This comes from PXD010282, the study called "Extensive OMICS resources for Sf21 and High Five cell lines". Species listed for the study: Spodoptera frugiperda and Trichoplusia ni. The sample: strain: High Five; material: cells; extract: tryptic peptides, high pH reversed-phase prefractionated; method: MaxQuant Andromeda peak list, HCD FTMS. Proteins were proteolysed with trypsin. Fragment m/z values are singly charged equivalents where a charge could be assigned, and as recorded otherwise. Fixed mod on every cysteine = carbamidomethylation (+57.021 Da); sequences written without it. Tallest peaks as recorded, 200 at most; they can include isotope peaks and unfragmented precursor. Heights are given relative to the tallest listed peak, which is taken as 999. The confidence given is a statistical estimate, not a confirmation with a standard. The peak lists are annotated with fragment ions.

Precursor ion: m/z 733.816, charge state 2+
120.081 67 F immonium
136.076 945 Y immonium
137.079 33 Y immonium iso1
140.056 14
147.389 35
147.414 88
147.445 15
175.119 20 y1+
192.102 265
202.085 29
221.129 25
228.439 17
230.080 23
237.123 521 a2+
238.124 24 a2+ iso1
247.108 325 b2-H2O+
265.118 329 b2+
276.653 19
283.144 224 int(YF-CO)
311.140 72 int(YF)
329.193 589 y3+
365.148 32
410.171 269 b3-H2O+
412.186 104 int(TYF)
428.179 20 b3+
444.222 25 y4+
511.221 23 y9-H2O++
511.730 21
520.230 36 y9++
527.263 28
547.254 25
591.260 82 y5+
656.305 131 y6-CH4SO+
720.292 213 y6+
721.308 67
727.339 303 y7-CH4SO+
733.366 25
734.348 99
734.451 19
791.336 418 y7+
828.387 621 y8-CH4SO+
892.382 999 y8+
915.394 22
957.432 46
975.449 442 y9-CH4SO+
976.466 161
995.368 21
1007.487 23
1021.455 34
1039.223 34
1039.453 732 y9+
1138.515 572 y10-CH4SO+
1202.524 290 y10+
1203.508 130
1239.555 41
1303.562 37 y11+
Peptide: YTYFTAEM(ox)DGPR, 99%
Formula: C65H91N15O22S | Backbone bonds with an ion: 10 of 11 | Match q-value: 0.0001 | Order not fixed by the main ion series: G10-P11